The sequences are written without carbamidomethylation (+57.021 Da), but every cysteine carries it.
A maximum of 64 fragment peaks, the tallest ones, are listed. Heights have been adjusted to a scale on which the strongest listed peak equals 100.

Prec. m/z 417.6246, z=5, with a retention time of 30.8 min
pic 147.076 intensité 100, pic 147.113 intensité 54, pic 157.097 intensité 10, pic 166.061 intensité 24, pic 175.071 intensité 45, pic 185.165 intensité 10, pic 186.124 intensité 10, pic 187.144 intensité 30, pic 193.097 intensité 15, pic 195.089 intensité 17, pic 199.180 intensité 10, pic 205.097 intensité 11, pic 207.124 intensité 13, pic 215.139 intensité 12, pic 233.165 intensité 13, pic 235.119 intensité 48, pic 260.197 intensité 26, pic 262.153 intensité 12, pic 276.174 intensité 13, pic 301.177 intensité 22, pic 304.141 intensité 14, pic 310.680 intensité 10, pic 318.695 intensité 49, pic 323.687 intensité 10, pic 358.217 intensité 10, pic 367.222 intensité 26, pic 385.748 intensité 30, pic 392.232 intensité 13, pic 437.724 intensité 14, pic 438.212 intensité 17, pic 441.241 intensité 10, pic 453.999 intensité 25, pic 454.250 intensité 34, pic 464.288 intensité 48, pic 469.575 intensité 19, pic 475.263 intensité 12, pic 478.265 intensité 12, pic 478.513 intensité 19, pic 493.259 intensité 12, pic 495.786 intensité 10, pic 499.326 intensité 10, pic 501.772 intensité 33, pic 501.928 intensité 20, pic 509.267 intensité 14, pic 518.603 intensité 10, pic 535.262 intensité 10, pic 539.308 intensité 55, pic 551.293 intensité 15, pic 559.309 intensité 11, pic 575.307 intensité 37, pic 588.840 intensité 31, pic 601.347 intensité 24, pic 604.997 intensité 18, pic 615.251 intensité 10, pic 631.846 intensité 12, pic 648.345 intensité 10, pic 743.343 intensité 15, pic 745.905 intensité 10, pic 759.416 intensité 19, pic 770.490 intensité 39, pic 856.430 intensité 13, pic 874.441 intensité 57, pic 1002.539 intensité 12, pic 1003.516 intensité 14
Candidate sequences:
* SSPHGKDLLFKDSAHGFLK	99%
Molecular formula: C95H146N26O27; Precursor error: +0.7 ppm; Matched intensity: 51%; Protein: Serotransferrin (TF, P02787); Organism: Homo sapiens; Measured neutral mass: 2083.087 Da; Residues whose order the peaks leave open: G5-K6, D7-L8, S13-A14, G16-F17
Assigned peaks: a2 at 147.076; y1 at 147.113; b2 at 175.071; int. GK at 186.124; int. HG at 195.089; b4(2+) at 205.097; int. PH-CO at 207.124; int. PH at 235.119; y2 at 260.197; y5(2+) at 301.177; y8(2+) at 437.724; int. HGKD at 438.212; y4 at 464.288; y9-NH3(2+) at 493.259; y9(2+) at 501.772; int. PHGKD at 535.262; y15(3+) at 559.309; y10(2+) at 575.307; y5 at 601.347; y16(3+) at 604.997; y11(2+) at 631.846; int. PHGKDL at 648.345; y13(2+) at 745.905; y7 at 759.416; y8-H2O at 856.430; y8 at 874.441; y9 at 1002.539

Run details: Species of origin: Homo sapiens. The sample: strain: primary adipose-derived stem cells; medium: StemPro E8 serum- and albumin-free medium; time: 24 h preconditioning; method: nanoUPLC C18 reversed phase, Q Exactive Plus, positive mode, label-free. Fragmentation type: HCD.